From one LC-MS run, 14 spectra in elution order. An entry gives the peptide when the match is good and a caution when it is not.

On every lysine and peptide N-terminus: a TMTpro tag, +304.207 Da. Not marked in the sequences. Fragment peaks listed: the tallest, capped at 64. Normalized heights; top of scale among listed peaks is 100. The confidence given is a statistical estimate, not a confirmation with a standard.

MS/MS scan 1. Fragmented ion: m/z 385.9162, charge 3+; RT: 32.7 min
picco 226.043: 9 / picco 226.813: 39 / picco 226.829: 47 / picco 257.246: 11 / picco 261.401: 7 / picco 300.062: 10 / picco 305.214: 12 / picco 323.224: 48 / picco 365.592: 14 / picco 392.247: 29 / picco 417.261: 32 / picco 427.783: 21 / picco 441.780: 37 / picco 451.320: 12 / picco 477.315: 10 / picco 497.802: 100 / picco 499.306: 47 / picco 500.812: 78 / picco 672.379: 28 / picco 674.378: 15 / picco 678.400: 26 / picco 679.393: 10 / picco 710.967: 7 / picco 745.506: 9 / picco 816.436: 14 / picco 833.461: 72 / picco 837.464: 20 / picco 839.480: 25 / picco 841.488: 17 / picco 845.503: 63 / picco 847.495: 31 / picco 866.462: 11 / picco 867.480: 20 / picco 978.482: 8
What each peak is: no ion series assigned
Peptide call: no reliable match

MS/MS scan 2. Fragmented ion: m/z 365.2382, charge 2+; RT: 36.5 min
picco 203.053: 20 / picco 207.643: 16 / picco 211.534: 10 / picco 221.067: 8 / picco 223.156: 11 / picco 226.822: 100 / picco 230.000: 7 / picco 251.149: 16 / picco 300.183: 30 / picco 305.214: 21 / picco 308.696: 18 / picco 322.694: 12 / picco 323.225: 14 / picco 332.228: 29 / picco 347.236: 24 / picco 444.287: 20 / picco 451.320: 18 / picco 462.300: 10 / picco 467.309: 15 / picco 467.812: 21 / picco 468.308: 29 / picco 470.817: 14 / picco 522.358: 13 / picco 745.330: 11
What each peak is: no ion series assigned
Peptide call: no confident match

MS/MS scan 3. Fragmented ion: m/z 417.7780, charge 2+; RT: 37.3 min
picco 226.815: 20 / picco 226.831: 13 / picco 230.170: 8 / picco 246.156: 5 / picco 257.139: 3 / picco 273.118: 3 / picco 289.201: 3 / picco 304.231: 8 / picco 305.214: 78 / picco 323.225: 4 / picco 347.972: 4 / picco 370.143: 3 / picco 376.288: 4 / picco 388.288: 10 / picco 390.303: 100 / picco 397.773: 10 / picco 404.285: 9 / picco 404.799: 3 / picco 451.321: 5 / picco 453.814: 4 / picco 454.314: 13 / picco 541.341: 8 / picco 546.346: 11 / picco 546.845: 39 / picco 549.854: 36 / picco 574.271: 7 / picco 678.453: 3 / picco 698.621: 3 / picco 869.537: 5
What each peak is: no ion series assigned
Peptide call: no confident match

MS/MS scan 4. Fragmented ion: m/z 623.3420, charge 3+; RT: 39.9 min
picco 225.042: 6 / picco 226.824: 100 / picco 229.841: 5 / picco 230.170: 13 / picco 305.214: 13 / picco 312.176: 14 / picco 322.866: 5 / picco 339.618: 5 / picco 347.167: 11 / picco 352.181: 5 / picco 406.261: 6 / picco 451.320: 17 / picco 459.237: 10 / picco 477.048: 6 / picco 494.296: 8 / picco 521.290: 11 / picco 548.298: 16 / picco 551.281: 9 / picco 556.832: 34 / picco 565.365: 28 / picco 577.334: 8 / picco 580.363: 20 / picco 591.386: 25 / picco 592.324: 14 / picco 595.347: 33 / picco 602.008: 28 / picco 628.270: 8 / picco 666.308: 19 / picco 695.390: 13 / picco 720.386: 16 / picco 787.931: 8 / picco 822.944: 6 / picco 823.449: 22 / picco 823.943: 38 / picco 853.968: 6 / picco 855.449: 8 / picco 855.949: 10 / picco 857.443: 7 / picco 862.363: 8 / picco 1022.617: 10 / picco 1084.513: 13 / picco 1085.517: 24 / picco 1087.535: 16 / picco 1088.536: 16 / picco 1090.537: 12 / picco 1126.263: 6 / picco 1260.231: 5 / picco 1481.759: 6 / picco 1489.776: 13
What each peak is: no ion series assigned
Peptide call: unknown

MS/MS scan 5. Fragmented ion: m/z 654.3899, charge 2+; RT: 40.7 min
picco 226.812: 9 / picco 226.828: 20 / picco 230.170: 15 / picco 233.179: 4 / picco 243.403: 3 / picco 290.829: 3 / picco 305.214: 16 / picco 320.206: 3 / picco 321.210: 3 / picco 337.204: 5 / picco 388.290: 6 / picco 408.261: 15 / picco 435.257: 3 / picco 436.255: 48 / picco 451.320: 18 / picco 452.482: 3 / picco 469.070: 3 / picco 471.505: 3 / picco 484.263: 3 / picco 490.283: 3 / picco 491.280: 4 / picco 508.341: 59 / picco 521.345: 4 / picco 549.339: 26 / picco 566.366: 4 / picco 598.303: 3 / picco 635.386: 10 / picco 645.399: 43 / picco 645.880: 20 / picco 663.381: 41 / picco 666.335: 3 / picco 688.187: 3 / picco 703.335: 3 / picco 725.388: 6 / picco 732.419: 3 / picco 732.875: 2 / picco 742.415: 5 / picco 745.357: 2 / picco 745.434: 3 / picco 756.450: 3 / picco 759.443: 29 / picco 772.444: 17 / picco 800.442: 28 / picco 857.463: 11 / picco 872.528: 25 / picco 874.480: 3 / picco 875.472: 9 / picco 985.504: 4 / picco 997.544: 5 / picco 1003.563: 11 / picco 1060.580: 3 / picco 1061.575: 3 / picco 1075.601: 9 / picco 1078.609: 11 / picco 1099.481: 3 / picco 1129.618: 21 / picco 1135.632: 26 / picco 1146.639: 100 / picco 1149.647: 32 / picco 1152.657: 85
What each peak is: no ion series assigned
Peptide call: no reliable match

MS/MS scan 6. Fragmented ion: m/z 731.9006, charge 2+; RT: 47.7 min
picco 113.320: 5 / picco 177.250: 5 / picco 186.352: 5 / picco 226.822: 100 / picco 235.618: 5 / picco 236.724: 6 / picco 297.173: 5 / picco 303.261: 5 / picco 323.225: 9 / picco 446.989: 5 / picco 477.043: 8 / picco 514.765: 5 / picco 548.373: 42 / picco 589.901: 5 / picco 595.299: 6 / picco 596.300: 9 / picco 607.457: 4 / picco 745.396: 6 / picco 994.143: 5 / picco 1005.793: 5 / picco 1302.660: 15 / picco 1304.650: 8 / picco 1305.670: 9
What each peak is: no ion series assigned
Peptide call: no reliable match

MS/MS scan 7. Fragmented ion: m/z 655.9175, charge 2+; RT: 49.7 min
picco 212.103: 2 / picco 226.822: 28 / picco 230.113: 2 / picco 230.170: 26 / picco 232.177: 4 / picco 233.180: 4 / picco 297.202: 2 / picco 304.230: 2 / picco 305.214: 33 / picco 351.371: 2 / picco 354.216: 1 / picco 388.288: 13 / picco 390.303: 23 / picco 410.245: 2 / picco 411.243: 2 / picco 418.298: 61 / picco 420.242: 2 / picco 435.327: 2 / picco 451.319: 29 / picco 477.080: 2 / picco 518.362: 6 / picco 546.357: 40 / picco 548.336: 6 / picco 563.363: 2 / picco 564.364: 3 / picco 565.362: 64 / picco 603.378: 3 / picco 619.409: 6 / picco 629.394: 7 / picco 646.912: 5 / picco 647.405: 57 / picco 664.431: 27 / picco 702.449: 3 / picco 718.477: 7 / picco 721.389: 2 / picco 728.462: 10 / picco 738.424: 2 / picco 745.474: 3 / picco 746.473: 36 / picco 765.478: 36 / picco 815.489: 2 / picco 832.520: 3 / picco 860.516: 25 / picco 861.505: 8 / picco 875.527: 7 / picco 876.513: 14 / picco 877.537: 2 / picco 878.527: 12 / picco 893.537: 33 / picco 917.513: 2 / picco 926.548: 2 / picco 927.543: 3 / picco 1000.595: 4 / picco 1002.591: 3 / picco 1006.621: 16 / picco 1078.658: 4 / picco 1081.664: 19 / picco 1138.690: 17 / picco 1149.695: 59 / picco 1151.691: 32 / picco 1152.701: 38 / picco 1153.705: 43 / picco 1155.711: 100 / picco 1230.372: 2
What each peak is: no ion series assigned
Peptide call: unidentified

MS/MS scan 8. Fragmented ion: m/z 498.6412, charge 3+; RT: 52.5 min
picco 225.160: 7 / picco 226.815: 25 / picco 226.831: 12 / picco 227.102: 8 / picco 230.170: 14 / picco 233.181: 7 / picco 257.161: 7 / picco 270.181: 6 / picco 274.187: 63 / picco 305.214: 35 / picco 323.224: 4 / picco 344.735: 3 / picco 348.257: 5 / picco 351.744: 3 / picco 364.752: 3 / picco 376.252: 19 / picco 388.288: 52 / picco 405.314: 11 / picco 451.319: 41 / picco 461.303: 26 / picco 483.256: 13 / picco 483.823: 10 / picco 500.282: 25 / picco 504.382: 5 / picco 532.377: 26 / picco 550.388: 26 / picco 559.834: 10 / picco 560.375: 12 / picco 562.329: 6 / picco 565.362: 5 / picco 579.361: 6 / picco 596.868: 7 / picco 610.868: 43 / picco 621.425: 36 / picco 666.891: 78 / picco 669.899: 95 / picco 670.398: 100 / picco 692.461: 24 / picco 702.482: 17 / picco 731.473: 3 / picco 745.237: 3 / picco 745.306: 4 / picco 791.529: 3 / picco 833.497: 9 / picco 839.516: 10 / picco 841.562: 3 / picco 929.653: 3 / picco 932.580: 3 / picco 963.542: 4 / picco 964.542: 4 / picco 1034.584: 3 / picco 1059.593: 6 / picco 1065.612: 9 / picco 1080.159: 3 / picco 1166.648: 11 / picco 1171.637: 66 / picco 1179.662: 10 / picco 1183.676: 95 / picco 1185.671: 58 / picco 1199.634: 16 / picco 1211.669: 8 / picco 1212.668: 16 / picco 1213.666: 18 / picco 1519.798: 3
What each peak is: 257.161: y2-NH3+; 274.187: y2+; 305.214: whole tag; 348.257: a1+; 376.252: b1+; 483.256: y4-NH3+; 500.282: y4+; 559.834: y6++; 562.329: b2+; 610.868: b5++; 932.580: y5+
Peptide call: AWKPEVR
Conf.: leaning, 65%
Not ruled out: other (doubtful, 35%)

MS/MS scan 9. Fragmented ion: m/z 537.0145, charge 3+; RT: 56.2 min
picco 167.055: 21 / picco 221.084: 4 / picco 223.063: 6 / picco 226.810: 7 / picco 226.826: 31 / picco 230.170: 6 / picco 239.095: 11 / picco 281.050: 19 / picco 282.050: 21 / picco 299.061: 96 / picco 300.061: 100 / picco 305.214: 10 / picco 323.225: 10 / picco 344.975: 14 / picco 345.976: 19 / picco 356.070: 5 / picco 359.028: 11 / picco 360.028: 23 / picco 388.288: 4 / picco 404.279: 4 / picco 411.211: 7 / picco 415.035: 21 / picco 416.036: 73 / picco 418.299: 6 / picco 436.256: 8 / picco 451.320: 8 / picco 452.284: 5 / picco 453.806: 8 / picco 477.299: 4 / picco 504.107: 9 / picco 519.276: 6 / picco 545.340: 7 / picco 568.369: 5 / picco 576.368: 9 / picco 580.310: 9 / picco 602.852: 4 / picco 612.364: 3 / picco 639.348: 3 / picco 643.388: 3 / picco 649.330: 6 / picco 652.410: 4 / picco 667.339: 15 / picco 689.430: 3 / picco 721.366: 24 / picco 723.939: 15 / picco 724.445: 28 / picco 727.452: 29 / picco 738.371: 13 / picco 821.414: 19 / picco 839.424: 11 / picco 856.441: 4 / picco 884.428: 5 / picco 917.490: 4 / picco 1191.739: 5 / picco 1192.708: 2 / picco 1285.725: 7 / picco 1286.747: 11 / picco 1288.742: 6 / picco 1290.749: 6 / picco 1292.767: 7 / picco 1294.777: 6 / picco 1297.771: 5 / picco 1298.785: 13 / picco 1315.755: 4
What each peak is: no ion series assigned
Peptide call: none found

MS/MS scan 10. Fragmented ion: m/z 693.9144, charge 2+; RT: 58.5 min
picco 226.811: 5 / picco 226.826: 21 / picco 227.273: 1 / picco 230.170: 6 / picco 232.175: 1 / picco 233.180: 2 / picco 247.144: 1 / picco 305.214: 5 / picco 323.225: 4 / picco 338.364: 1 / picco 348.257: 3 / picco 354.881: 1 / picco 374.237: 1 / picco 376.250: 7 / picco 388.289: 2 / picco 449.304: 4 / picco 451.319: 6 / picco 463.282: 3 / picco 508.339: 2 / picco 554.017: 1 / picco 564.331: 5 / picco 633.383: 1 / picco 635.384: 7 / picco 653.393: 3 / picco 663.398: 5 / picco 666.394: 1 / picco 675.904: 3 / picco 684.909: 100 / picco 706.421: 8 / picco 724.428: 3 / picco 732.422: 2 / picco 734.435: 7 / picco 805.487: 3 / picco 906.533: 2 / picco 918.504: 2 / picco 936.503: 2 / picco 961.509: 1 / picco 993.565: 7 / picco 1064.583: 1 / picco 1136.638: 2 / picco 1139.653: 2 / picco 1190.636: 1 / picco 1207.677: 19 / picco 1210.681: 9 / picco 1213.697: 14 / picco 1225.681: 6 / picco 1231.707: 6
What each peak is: 305.214: whole tag; 348.257: a1+; 376.250: b1+; 451.319: y1+; 635.384: y3-H2O+; 653.393: y3+; 663.398: b3+; 684.909: precursor-H2O++; 706.421: y4-H2O+; 724.428: y4+; 734.435: b4+; 918.504: b6-H2O+; 936.503: b6+
Peptide call: AMRAMAK
Conf.: doubtful, 35%
Not ruled out: other (leaning, 65%)

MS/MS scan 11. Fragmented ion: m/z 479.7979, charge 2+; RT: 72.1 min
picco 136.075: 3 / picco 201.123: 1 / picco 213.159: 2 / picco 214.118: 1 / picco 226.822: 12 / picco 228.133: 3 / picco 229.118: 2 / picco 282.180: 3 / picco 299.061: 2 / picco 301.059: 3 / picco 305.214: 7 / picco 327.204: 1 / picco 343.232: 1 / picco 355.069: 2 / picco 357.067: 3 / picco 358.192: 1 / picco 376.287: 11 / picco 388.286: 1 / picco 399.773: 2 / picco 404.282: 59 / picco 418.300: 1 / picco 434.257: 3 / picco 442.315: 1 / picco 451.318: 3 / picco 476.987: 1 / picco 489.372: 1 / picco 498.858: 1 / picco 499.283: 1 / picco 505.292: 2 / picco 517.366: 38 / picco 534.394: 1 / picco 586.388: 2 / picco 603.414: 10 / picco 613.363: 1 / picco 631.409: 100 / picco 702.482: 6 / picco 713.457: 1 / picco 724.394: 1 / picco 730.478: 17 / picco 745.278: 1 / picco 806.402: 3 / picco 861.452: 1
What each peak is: no ion series assigned
Peptide call: none found

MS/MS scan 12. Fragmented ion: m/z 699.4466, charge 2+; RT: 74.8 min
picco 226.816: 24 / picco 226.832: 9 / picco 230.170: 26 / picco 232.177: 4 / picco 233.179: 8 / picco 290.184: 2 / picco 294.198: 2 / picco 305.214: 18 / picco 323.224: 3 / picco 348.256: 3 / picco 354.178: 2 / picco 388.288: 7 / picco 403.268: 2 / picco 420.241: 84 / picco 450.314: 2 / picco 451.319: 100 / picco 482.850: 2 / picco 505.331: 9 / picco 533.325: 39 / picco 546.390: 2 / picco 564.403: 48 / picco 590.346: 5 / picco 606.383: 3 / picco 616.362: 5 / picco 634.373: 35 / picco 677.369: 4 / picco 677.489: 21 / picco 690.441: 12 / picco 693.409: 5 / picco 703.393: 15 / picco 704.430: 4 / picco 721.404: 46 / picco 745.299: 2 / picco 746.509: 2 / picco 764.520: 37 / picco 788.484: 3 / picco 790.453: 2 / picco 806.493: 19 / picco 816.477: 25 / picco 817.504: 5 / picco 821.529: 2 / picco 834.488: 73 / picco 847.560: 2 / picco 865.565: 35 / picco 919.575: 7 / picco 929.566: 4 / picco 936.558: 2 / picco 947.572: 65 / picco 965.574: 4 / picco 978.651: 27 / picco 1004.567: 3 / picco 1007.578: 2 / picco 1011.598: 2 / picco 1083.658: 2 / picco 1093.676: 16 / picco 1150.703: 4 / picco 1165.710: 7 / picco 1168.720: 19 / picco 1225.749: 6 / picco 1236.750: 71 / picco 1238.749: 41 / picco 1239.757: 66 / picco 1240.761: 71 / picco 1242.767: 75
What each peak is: 305.214: whole tag; 420.241: b1+; 451.319: y1+; 505.331: a2+; 533.325: b2+; 546.390: y2-H2O+; 564.403: y2+; 606.383: a3+; 616.362: b3-H2O+; 634.373: b3+; 677.489: y3+; 690.441: precursor-H2O++; 693.409: a4+; 703.393: b4-H2O+; 721.404: b4+; 746.509: y4-H2O+; 764.520: y4+; 806.493: a5+; 816.477: b5-H2O+; 834.488: b5+; 847.560: y5-H2O+; 865.565: y5+; 919.575: a6+; 929.566: b6-H2O+; 947.572: b6+; 978.651: y6+
Peptide call: DITSLIK
Conf.: fairly confident, 95%
Share of listed intensity explained: 59%
Backbone bonds with an ion: 6 of 6

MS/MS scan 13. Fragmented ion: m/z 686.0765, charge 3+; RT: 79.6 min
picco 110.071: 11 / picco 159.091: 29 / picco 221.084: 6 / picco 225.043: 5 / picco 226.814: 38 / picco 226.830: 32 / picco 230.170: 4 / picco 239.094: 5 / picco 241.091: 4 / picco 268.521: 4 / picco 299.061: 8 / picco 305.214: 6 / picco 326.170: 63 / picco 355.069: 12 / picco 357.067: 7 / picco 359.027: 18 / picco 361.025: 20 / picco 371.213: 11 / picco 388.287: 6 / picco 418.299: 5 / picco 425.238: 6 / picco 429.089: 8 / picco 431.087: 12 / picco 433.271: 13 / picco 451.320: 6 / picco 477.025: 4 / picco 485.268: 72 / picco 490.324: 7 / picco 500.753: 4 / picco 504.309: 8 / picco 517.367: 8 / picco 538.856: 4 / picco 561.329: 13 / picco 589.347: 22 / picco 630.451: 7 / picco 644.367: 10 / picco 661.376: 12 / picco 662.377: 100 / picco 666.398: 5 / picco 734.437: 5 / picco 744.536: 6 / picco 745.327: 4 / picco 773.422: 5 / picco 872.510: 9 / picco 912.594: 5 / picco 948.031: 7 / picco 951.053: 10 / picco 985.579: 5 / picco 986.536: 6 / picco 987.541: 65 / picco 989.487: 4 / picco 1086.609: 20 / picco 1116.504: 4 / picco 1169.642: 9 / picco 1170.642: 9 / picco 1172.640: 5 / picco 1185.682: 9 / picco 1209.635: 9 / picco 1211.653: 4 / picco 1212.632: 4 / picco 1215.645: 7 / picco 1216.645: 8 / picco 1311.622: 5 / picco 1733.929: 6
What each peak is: no ion series assigned
Peptide call: unassigned

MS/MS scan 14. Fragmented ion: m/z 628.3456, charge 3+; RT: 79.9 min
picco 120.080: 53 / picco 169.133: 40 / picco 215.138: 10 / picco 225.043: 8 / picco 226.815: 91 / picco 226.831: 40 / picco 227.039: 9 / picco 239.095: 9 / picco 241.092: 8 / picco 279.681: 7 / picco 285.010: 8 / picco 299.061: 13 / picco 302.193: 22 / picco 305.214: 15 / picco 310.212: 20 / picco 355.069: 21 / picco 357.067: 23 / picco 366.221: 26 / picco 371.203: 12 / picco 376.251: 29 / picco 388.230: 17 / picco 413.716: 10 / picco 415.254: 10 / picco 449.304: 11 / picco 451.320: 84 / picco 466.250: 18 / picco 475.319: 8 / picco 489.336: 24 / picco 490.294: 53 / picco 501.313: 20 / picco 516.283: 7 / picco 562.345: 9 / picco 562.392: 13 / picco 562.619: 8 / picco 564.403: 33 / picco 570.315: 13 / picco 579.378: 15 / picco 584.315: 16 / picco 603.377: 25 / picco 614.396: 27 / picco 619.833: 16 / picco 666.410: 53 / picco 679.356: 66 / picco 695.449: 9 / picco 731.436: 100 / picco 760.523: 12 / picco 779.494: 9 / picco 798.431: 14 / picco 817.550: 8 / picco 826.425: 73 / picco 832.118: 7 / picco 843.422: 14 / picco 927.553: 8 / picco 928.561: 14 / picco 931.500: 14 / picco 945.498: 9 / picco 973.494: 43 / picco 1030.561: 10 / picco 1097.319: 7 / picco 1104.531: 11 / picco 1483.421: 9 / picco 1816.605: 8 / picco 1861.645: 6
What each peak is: 120.080: imm F; 305.214: whole tag; 451.320: y1+; 579.378: y2+; 666.410: y3+; 679.356: b4+; 779.494: y4+; 798.431: a5+; 826.425: b5+; 945.498: a6+; 973.494: b6+; 1104.531: b7+
Peptide call: SGTEFFMLSQK
Conf.: confident, 99%
Share of listed intensity explained: 32%
Backbone bonds with an ion: 7 of 10
Probably mixed in: IGHGFDVHAFGGEGPIIIGGVR (4+), giving 388.230: y4+; 475.319: b2+; 501.313: y5+; 614.396: y6+; 931.500: b6+; 1030.561: b7+

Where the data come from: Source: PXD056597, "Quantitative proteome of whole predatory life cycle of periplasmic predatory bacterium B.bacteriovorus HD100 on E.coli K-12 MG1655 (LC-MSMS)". The sample analysed here came from Bdellovibrio bacteriovorus HD100. The sample: strain: HD100 and K-12 MG1655; material: cell pellet; genotype: wild type; medium: Ca/HEPES buffer. Proteins were subjected to digestion with trypsin. Measurements were performed with Orbitrap Fusion Lumos as the instrument.